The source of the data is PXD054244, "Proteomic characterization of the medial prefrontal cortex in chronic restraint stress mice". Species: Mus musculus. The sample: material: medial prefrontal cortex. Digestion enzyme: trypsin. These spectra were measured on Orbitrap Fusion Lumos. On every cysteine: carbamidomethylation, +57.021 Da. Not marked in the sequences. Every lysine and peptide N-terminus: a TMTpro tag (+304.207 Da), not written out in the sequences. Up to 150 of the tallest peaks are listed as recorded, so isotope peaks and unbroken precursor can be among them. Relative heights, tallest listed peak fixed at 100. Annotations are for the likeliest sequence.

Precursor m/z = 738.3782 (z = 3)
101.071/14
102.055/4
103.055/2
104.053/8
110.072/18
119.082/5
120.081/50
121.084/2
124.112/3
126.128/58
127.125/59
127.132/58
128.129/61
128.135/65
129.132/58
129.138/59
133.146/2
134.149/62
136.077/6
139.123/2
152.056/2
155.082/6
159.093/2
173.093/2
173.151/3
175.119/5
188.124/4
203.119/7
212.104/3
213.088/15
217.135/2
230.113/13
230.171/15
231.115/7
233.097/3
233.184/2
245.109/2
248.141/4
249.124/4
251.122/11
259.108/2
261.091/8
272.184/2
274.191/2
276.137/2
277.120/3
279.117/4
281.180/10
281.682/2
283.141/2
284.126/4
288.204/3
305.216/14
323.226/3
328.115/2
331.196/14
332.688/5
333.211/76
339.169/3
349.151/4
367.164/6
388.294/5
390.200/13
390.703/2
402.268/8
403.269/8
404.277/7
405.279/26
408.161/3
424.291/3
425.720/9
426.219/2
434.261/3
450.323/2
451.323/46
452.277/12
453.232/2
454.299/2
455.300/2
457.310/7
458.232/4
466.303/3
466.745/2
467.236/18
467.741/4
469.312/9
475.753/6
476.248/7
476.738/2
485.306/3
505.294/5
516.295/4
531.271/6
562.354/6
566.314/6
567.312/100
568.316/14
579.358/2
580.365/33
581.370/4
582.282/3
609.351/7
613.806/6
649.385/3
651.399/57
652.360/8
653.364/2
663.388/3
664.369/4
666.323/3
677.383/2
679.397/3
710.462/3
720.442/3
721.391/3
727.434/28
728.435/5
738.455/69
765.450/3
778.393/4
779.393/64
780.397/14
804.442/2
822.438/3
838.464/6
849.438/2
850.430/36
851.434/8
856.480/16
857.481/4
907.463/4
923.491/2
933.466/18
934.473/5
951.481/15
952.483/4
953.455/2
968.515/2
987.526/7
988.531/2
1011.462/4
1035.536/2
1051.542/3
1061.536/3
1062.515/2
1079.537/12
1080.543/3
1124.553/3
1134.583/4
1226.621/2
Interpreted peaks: 451.32 y1 +K | 580.37 y2 +E | 727.43 y3 +F | 856.48 y4 +E | 987.53 y5 +M | 1134.58 y6 +F | 567.31 b2 +FD | 664.37 b3 +P | 779.39 b4 +D | 850.43 b5 +A | 951.48 b6 +T | 1079.54 b7 +Q | 1226.62 b8 +F | 562.35 y2-H2O | 838.46 y4-H2O | 933.47 b6-H2O | 1061.54 b7-H2O | 1062.52 b7-NH3 | 424.29 a1 | 822.44 a5 | 1051.54 a7 | 155.08 internal AT-H2O | 173.09 internal AT | 212.10 internal TQ-H2O | 213.09 internal DP | 230.11 internal TQ | 233.10 internal ME-CO | 248.14 internal QF-CO | 249.12 internal EF-CO | 251.12 internal FM-CO | 259.11 internal EF-H2O | 261.09 internal ME | 276.14 internal QF | 277.12 internal EF | 279.12 internal FM | 284.13 internal PDA | 328.12 internal DPD | 408.16 internal FME | 101.07 immonium Q | 102.06 immonium E | 104.05 immonium M | 120.08 immonium F | 305.22 intact tag | 126.13 reporter | 127.13 reporter | 127.13 reporter | 128.13 reporter | 128.14 reporter | 129.13 reporter | 129.14 reporter | 133.15 reporter | 134.15 reporter | 121.08 immonium F isotope | 568.32 b2 isotope | 581.37 y2 isotope | 728.44 y3 isotope | 780.40 b4 isotope | 851.43 b5 isotope | 857.48 y4 isotope | 934.47 b6-H2O isotope | 952.48 b6 isotope | 988.53 y5 isotope | 1080.54 b7 isotope
Call: FDPDATQFMEFEK [99%]
Modifications: only the fixed ones; Formula: C89[13C]14H151N17[15N]4O30S; Precursor error: +5.4 ppm; Intensity explained: 65%; Backbone bonds with an ion: 11 of 12; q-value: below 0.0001; From protein: Sodium channel protein type 1 subunit alpha (Scn1a, A2APX8); Neutral mass: 2212.113 Da; Order not shown by the fragments: F1-D2